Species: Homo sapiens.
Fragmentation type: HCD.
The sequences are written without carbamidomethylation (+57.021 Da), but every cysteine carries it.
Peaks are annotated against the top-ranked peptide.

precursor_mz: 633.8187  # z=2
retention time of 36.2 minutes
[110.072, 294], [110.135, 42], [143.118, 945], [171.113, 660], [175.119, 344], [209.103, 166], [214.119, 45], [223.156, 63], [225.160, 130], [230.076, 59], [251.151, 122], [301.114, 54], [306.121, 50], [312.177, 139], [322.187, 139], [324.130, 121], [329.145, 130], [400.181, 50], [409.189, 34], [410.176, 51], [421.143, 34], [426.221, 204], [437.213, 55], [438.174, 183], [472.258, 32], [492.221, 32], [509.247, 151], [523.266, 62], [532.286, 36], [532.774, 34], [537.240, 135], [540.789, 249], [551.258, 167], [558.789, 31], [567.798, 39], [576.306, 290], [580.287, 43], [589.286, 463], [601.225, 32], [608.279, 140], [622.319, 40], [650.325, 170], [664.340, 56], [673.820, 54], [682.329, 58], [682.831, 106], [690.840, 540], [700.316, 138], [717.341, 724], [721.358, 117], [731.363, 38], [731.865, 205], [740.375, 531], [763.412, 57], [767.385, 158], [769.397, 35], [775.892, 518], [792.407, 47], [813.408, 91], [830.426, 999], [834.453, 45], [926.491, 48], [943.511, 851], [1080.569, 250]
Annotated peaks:
175.119 → y1 +R
312.177 → y2 +H
426.221 → y3 +N
589.286 → y4 +Y
717.341 → y5 +Q
830.426 → y6 +L
943.511 → y7 +L
472.258 → y7++
1080.569 → y8 +H
540.789 → y8++
576.306 → y9++ +A
324.130 → b3 +DAH
437.213 → b4 +L
700.316 → y5-NH3
926.491 → y7-NH3
567.798 → y9-NH3++
306.121 → b3-H2O
532.286 → b5-H2O
209.103 → AH internal
223.156 → HL-CO internal
251.151 → HL internal
322.187 → AHL internal
110.072 → immonium H
Peptide: DAHLLQYNHR 99%
Formula: C55H83N19O16 | Calculated monoisotopic mass: 1265.6265 Da | Error: -2.9 ppm | Intensity explained: 49% | Source protein: Galectin-3 (LGALS3, P17931) | Protein positions: 215-224 | Measured neutral mass: 1265.623 Da | Residues whose order the peaks leave open: none